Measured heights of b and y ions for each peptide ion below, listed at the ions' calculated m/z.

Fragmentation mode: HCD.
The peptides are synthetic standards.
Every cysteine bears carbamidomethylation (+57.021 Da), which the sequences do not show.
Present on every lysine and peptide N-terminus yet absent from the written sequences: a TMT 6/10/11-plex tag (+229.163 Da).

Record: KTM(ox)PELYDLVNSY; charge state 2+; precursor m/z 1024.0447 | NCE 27
182.08	2	y1
269.11	7	y2
383.16	12	y3
482.22	4	y4
587.43	6	b1
587.85	14	b6++
595.31	3	y5
669.38	16	b7++
688.48	4	b2
710.34	1	y6
726.89	100	b8++
783.44	96	b9++
832.97	80	b10++
835.51	12	b3
873.40	2	y7
889.99	48	b11++
933.51	26	b12++
1061.61	3	b5
1174.69	6	b6
1212.58	2	y10
1337.75	4	b7
1452.78	3	b8
1565.86	3	b9
1664.93	3	b10

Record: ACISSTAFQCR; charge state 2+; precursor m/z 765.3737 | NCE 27
175.12	68	y1
301.21	100	b1
335.15	20	y2
461.24	80	b2
463.21	10	y3
574.32	51	b3
610.28	17	y4
661.35	35	b4
681.31	14	y5
748.39	28	b5
782.36	22	y6
849.43	33	b6
869.39	21	y7
920.47	72	b7
956.43	93	y8
1067.54	47	b8
1069.51	28	y9
1195.60	29	b9
1229.54	53	y10
1355.63	14	b10

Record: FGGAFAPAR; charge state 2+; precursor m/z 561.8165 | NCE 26
175.12	2	y1
377.24	1	b1
561.31	10	y5
562.32	100	b4
709.39	1	b5
746.39	1	y8
780.42	3	b6
948.51	1	b8

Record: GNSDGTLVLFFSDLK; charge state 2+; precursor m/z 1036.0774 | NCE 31
376.28	20	y1
489.36	100	y2
603.29	80	b4
838.49	20	y5
874.45	20	b7
973.52	40	b8
985.56	40	y6
1086.60	40	b9
1098.64	40	y7
1468.86	40	y11
1582.80	40	b13

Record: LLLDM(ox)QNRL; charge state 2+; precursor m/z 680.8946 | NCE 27
288.20	2	y2
343.25	55	b1
402.25	4	y3
456.34	29	b2
530.30	4	y4
569.42	22	b3
615.35	29	b8++
677.34	67	y5
684.45	100	b4
792.37	6	y6
831.48	3	b5
905.45	6	y7
959.54	3	b6
1018.53	12	y8
1073.59	1	b7